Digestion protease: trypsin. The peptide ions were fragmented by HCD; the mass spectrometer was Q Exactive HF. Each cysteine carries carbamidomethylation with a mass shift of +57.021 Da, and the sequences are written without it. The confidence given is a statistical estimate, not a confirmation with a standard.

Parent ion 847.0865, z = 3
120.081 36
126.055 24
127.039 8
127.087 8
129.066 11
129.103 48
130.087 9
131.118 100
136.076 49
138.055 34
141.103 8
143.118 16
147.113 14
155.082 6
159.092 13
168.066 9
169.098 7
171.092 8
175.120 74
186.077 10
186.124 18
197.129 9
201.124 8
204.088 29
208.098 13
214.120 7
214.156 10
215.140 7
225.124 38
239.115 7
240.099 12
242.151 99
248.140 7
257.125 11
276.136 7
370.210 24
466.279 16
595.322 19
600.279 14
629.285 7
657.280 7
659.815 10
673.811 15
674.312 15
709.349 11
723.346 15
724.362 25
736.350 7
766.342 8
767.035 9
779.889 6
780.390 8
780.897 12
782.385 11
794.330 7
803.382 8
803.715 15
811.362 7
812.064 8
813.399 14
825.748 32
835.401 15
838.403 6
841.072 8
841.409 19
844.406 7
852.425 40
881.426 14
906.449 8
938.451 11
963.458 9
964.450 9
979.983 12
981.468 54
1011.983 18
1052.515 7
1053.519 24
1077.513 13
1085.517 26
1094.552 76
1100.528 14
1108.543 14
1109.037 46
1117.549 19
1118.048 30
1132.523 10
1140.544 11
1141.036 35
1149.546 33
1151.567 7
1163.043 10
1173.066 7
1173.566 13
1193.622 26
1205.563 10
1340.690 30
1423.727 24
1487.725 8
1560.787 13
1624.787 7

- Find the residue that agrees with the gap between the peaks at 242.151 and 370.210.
  The gap amounts to 128.059; the matching residue is glutamine (Q) at residue mass 128.059.

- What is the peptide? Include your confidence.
  LQQFFNHHM[+15.9949]FVLEQEEYKR [99%]

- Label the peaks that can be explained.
  120.081 (Imm-F); 136.076 (Imm-Y); 175.120 (y1); 214.156 (a2); 225.124 (b2-17); 242.151 (b2); 248.140 (QF-28 internal); 257.125 (QQ internal); 276.136 (QF internal); 370.210 (b3); 466.279 (y3); 595.322 (y4); 600.279 (b9^2); 673.811 (b10^2); 674.312 (b10^2 isotope); 723.346 (b11^2); 724.362 (y5); 779.889 (b12^2); 780.390 (b12^2 isotope); 780.897 (b12^2 2nd isotope); 825.748 (precursor-64^3); 835.401 (y6-17); 841.072 (precursor-18^3); 841.409 (precursor-17^3); 844.406 (b13^2); 852.425 (y6); 881.426 (y13^2); 906.449 (y14-64^2); 938.451 (y14^2); 963.458 (y7-18); 964.450 (y7-17); 979.983 (y15-64^2); 981.468 (y7); 1011.983 (y15^2); 1052.515 (b8); 1053.519 (y16-64^2); 1085.517 (y16^2); 1094.552 (y8); 1117.549 (y17-64^2); 1118.048 (y17-64^2 isotope); 1140.544 (y17-18^2); 1141.036 (y17-17^2); 1149.546 (y17^2); 1193.622 (y9); 1340.690 (y10); 1423.727 (y11-64); 1487.725 (y11); 1560.787 (y12-64); 1624.787 (y12)

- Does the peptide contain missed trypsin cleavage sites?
  The count is 1, after K18.